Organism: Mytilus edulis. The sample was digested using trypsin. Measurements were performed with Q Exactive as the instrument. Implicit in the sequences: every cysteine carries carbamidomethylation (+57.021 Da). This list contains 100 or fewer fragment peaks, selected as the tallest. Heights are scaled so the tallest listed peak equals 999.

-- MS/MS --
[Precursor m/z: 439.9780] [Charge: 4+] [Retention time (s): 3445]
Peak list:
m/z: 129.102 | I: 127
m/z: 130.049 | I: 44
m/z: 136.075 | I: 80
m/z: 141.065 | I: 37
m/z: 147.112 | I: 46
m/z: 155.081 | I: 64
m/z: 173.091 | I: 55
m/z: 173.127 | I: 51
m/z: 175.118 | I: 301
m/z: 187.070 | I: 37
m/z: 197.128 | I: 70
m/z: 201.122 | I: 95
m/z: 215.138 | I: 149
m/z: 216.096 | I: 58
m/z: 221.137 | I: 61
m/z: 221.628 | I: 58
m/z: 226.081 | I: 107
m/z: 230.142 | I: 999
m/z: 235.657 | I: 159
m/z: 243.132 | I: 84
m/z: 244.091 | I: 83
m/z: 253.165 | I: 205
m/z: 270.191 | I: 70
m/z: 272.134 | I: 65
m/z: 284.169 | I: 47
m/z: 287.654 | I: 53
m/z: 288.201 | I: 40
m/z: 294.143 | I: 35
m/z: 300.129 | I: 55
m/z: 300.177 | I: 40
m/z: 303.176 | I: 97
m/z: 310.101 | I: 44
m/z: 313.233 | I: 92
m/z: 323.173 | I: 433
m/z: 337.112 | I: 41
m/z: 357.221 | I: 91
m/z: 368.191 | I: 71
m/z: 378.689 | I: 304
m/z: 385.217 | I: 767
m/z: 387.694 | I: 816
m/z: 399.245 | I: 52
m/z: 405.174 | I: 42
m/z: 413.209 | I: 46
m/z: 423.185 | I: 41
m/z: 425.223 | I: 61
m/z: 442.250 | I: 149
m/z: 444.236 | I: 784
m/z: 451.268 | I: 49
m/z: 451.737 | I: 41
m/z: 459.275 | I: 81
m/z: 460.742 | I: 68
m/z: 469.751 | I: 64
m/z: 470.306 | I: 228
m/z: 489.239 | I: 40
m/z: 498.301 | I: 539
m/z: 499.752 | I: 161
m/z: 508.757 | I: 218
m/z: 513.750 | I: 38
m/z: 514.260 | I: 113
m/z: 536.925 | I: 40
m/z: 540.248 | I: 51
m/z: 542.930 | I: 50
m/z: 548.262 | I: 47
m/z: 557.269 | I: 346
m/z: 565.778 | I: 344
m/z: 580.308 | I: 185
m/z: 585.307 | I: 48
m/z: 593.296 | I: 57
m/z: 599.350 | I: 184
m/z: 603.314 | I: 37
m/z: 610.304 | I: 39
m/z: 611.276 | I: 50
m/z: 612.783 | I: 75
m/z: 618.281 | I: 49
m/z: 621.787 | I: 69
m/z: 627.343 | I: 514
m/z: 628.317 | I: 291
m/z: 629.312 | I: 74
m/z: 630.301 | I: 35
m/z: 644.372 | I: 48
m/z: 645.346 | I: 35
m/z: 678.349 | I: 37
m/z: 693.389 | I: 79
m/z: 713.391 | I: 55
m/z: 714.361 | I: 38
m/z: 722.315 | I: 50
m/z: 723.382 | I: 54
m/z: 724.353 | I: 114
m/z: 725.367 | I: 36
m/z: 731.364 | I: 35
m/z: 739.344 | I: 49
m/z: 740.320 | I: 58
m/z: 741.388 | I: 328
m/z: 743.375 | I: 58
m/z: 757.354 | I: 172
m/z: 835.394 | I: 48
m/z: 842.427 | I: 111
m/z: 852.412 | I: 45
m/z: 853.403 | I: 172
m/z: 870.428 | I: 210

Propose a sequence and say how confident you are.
{"IRDLENELEADQRR": "99%"}

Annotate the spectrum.
230.142 → y(3)++
387.694 → y(6)++
444.236 → y(7)++
385.217 → b(3)
498.301 → b(4)
627.343 → b(5)
323.173 → y(5)++
565.778 → y(9)++
741.388 → b(6)
378.689 → y(6)-H2O++
175.118 → y(1)
628.317 → y(5)-NH3
470.306 → a(4)
508.757 → y(8)++
870.428 → b(7)
253.165 → b(2)-NH3
599.350 → a(5)
853.403 → b(7)-NH3
757.354 → y(6)-NH3
499.752 → y(8)-H2O++
442.250 → y(3)-NH3
215.138 → int(LE-CO)
724.353 → b(6)-NH3
514.260 → int(RDLE)
842.427 → a(7)
226.081 → int(EN-H2O)
357.221 → a(3)
243.132 → int(LE)
244.091 → int(EN)
459.275 → y(3)
368.191 → b(3)-NH3
270.191 → b(2)
621.787 → y(10)-NH3++
272.134 → int(RD)
221.628 → y(3)-NH3++
216.096 → int(EN-CO)
713.391 → a(6)
723.382 → b(6)-H2O
287.654 → y(4)++
548.262 → b(9)-NH3++
852.412 → b(7)-H2O
187.070 → int(AD)
630.301 → y(10)++
645.346 → y(5)

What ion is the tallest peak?
The signal at m/z 230.142 is annotated y(3)++: the last 3 residues (QRR), charge 2+.

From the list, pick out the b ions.
b2, b3, b4, b5, b6 and b7.

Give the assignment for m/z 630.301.
The ion y(10)++ gives the peak at m/z 630.301; it corresponds to the last 10 residues (ENELEADQRR), charge 2+.